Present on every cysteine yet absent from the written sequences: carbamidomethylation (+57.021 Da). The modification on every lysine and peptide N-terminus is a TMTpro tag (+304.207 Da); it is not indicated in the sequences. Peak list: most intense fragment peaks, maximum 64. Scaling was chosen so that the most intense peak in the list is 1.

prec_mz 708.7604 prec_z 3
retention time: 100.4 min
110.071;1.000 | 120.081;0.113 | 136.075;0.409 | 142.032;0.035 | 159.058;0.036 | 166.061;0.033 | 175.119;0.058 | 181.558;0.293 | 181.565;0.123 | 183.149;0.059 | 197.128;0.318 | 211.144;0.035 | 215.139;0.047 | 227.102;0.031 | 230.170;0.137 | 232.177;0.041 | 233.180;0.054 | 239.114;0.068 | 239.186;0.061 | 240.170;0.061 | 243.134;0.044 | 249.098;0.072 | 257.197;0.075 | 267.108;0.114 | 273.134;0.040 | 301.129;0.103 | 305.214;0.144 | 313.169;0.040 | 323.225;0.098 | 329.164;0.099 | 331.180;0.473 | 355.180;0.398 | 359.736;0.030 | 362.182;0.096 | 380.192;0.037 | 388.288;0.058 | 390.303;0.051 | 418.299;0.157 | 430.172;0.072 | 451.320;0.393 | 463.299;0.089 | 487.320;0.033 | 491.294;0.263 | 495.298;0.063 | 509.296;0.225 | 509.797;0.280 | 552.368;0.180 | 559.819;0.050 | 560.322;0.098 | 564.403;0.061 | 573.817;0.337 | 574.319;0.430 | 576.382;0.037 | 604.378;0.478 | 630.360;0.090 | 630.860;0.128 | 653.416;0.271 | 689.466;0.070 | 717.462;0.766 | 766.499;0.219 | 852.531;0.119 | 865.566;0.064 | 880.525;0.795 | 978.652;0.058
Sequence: WLLYHELVLTTK (very high)
Mass error: -2.2 ppm
Share of listed intensity explained: 73%
Backbone bonds with an ion: 11 of 11
Organism: Homo sapiens
Identified fragments:
110.071;1.000 (imm(H)) | 120.081;0.113 (?) | 136.075;0.409 (imm(Y)) | 142.032;0.035 (?) | 159.058;0.036 (?) | 166.061;0.033 (?) | 175.119;0.058 (?) | 181.558;0.293 (?) | 181.565;0.123 (?) | 183.149;0.059 (?) | 197.128;0.318 (internal LT-H2O) | 211.144;0.035 (?) | 215.139;0.047 (internal LT) | 227.102;0.031 (?) | 230.170;0.137 (?) | 232.177;0.041 (?) | 233.180;0.054 (?) | 239.114;0.068 (internal HE-CO) | 239.186;0.061 (?) | 240.170;0.061 (?) | 243.134;0.044 (internal EL) | 249.098;0.072 (internal HE-H2O) | 257.197;0.075 (?) | 267.108;0.114 (internal HE) | 273.134;0.040 (internal YH-CO) | 301.129;0.103 (internal YH) | 305.214;0.144 (cleaved tag) | 313.169;0.040 (?) | 323.225;0.098 (?) | 329.164;0.099 (?) | 331.180;0.473 (?) | 355.180;0.398 (?) | 359.736;0.030 (?) | 362.182;0.096 (internal HEL-H2O) | 380.192;0.037 (internal HEL) | 388.288;0.058 (?) | 390.303;0.051 (?) | 418.299;0.157 (?) | 430.172;0.072 (internal YHE) | 451.320;0.393 (y1+) | 463.299;0.089 (a1+) | 487.320;0.033 (?) | 491.294;0.263 (b1+) | 495.298;0.063 (?) | 509.296;0.225 (b5++) | 509.797;0.280 (b5++ 13C) | 552.368;0.180 (y2+) | 559.819;0.050 (?) | 560.322;0.098 (?) | 564.403;0.061 (?) | 573.817;0.337 (b6++) | 574.319;0.430 (b6++ 13C) | 576.382;0.037 (a2+) | 604.378;0.478 (b2+) | 630.360;0.090 (b7++) | 630.860;0.128 (b7++ 13C) | 653.416;0.271 (y3+) | 689.466;0.070 (a3+) | 717.462;0.766 (b3+) | 766.499;0.219 (y4+) | 852.531;0.119 (a4+) | 865.566;0.064 (y5+) | 880.525;0.795 (b4+) | 978.652;0.058 (y6+)

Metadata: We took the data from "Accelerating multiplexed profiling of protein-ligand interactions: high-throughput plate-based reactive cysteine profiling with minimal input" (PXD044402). Organism: Homo sapiens. The sample: strain: HEK293T; material: cell lysate; extract: DBIA-labelled cysteine peptides, streptavidin enrichment. Protease: trypsin. The mass spectrometer used was Orbitrap Eclipse, with HCD as the fragmentation method.